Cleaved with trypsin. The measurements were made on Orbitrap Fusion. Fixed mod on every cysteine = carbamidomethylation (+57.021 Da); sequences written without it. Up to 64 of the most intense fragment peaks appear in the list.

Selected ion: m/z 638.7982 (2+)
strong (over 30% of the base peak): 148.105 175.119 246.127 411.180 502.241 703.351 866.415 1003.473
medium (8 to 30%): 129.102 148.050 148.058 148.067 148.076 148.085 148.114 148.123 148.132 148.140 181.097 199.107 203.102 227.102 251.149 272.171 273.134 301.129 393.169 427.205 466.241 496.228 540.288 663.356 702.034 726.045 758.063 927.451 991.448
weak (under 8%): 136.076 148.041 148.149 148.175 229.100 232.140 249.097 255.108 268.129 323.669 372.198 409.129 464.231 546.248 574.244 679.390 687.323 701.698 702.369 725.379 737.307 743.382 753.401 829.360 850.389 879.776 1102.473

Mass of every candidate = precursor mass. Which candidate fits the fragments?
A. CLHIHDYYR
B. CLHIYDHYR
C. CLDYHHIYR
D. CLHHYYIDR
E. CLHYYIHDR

Option E: CLHYYIHDR. How many b and y ions does each candidate match? 6 for A, 7 for B, 5 for C, 6 for D and 12 for E.

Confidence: 99%
Explained peaks: 136.076 is Imm-Y | 175.119 is y1 | 246.127 is a2 | 251.149 is int LH | 273.134 is int HY-CO | 301.129 is int HY | 393.169 is b3-H2O | 411.180 is b3 | 427.205 is y3 | 502.241 is y7^2 | 540.288 is y4 | 546.248 is a4 | 574.244 is b4 | 703.351 is y5 | 737.307 is b5 | 850.389 is b6 | 866.415 is y6 | 1003.473 is y7 | 1102.473 is b8